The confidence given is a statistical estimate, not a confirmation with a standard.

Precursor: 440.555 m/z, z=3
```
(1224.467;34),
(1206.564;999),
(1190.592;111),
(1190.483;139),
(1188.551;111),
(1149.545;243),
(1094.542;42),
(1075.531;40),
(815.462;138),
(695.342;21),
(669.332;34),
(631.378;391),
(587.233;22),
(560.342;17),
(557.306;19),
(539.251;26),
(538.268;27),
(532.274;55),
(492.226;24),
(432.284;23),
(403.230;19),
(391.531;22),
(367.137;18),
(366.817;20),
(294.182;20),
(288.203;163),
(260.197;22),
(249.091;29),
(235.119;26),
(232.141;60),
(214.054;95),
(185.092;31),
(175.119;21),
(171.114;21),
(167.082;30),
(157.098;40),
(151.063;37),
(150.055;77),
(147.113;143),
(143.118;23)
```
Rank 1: GAPHTVSHEDIR at M+1
P(correct): 80%
Lower-ranked matches: something unlisted - 20%
Annotated peaks: 288.20 y2+, 1190.59 y10+, 532.27 y4+, 1075.53 y9-H2O+, 669.33 y5+, 538.27 y9-H2O++, 175.12 y1+, 403.23 y3+

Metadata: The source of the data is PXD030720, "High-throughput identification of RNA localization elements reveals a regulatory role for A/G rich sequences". Derived from Mus musculus. Sample conditions: material: RNA pull-down eluate from differentiated neuronal cell lysate; extract: desthiobiotinylated RNA affinity purification. Proteolytic enzyme: trypsin. Instrument = Q Exactive HF. Fragment m/z values are singly charged equivalents where a charge could be assigned, and as recorded otherwise.